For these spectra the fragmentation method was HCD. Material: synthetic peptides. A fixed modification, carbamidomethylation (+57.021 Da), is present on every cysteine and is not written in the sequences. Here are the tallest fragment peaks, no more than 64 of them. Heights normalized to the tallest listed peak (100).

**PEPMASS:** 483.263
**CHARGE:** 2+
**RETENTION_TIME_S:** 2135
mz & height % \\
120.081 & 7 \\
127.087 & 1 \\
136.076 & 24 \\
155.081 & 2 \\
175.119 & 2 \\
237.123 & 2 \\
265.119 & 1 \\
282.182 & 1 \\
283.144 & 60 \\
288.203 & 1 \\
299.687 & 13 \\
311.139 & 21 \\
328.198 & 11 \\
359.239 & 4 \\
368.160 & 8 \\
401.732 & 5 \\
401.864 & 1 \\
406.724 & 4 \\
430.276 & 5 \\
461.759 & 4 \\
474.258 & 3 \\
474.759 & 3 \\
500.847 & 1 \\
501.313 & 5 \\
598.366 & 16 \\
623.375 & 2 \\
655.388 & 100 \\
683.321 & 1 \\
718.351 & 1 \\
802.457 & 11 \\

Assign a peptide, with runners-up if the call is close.
YFGPAAALR, almost certain, 99%

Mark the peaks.
m/z 655.388: y7
m/z 283.144: a2
m/z 136.076: immonium Y
m/z 311.139: b2
m/z 598.366: y6
m/z 299.687: y6^2
m/z 802.457: y8
m/z 328.198: y7^2
m/z 368.160: b3
m/z 120.081: immonium F
m/z 430.276: y4
m/z 501.313: y5
m/z 401.732: y8^2
m/z 359.239: y3
m/z 474.759: precursor-18^2 iso1
m/z 474.258: precursor-18^2
m/z 175.119: y1
m/z 155.081: int(GP)
m/z 288.203: y2
m/z 127.087: int(GP-28)

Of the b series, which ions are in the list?
b2 and b3.

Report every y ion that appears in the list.
y1, y2, y3, y4, y5, y6, y7 and y8.

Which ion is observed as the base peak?
The peak at m/z 655.388 is the ion y7, which here means the last 7 residues (GPAAALR), charge 1+.

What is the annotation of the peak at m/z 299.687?
The ion y6^2 gives the peak at m/z 299.687; it corresponds to the last 6 residues (PAAALR), charge 2+.